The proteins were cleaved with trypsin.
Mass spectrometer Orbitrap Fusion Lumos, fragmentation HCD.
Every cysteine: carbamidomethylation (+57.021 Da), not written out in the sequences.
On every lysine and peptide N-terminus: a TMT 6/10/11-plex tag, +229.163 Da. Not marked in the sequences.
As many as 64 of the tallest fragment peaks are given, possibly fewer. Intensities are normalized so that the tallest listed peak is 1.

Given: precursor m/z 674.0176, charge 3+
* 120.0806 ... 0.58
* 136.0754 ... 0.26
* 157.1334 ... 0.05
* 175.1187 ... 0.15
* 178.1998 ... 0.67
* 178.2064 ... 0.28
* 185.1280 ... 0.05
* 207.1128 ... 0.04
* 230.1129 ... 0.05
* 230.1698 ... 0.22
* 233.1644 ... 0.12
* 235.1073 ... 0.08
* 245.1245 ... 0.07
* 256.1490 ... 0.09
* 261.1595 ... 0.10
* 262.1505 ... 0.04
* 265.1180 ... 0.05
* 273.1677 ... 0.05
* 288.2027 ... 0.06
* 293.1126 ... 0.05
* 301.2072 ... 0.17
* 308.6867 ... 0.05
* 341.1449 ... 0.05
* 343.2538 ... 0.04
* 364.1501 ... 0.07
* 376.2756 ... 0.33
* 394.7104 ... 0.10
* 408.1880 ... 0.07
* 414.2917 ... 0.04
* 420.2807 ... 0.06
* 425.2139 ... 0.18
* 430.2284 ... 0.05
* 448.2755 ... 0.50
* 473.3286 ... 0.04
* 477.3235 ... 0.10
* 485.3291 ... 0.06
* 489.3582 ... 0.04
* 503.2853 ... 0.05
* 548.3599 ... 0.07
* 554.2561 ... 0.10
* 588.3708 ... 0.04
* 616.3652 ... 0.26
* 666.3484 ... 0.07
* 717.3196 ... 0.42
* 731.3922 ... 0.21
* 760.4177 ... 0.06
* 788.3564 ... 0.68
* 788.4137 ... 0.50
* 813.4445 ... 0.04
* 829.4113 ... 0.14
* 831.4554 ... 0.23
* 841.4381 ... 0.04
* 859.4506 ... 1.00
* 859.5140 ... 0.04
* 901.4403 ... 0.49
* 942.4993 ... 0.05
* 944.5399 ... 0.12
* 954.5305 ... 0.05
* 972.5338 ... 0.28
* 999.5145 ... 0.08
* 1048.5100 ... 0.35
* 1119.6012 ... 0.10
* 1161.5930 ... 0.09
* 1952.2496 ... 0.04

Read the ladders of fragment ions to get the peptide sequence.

The precursor's neutral mass is 2019.031 Da, given m/z 674.0176 and charge 3+.

With water plus a proton (19.018) as the starting point, the y ladder from the C-terminus reads:
y1 175.1187: +156.1009 = R
y2 262.1505: +87.0318 = S
y3 425.2139: +163.0634 = Y
y4 554.2561: +129.0422 = E
y5 717.3196: +163.0635 = Y
y6 788.3564: +71.0368 = A
y7 901.4403: +113.0839 = L/I
y8 1048.5100: +147.0697 = F
y9 1161.5930: +113.0830 = L/I
From the final y ion to the full peptide (MH+): 858.45 = a gap of unknown composition

From a start of one proton (1.007), the b ions read from the N-terminal end:
b1 301.2072: +300.1999 = A with the terminal +229.16
b2 448.2755: +147.0683 = F
b4 616.3652: +168.0897 = maybe A + P; order not shown
b5 731.3922: +115.0270 = tentatively D
b6 788.4137: +57.0215 = G
b7 859.4506: +71.0369 = A
b8 972.5338: +113.0832 = L/I
b9 1119.6012: +147.0674 = F

What the steps support is AF<gap 168.0897><gap 115.0270>GALFLAYEYSR; they leave the rest open. L is written for L/I.

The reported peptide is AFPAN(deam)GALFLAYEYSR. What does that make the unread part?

Gap 168.0897 -> PA (168.090)
Gap 115.0270 -> N(deam) (115.027)
Total: 2019.030 Da calculated, 2019.031 Da from the precursor.

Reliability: high, 99%
Explained peaks:
175.1187: y1
262.1505: y2
425.2139: y3
554.2561: y4
717.3196: y5
788.3564: y6
901.4403: y7
1048.5100: y8
1161.5930: y9
301.2072: b1
448.2755: b2
616.3652: b4
731.3922: b5
788.4137: b6
859.4506: b7
972.5338: b8
1119.6012: b9
245.1245: y2-17
408.1880: y3-17
841.4381: b7-18
954.5305: b8-18
420.2807: a2
588.3708: a4
760.4177: a6
831.4554: a7
944.5399: a8
157.1334: internal-AL-28
185.1280: internal-AL
207.1128: internal-AY-28
233.1644: internal-LF-28
235.1073: internal-AY
261.1595: internal-LF
265.1180: internal-YE-28
293.1126: internal-YE
341.1449: internal-PAN(deam)G
364.1501: internal-AYE
120.0806: imm. F
136.0754: imm. Y
230.1698: intact tag